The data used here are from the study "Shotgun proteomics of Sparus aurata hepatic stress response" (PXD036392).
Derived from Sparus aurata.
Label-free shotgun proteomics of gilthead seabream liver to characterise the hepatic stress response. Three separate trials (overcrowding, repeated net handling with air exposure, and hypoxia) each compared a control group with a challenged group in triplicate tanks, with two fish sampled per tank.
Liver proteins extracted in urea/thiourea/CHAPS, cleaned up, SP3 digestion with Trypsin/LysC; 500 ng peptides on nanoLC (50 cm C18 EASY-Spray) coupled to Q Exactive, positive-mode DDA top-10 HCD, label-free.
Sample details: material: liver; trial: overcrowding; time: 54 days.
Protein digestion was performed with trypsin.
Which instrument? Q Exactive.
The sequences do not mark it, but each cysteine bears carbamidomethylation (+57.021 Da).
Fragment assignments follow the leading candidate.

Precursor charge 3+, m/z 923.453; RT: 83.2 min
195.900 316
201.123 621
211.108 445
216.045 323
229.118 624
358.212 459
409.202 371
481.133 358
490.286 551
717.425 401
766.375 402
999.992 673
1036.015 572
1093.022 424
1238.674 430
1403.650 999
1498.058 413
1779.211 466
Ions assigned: 490.286 (y4), 1403.650 (y12), 766.375 (y13^2+), 999.992 (y17^2+), 1093.022 (y19^2+), 229.118 (b2), 211.108 (b2-18), 201.123 (a2)
Suggested sequence: EVLNQDAPELQKPDEESVQELTEK
Confidence: probable
Chemical formula: C117H190N30O47
Monoisotopic mass: 2767.3400 Da
Bond coverage: 6 of 23
Protein match: SNW domain-containing protein 1 (SNW1, A0A671VJZ4)
Taxon: Sparus aurata
Observed mass: 2767.337 Da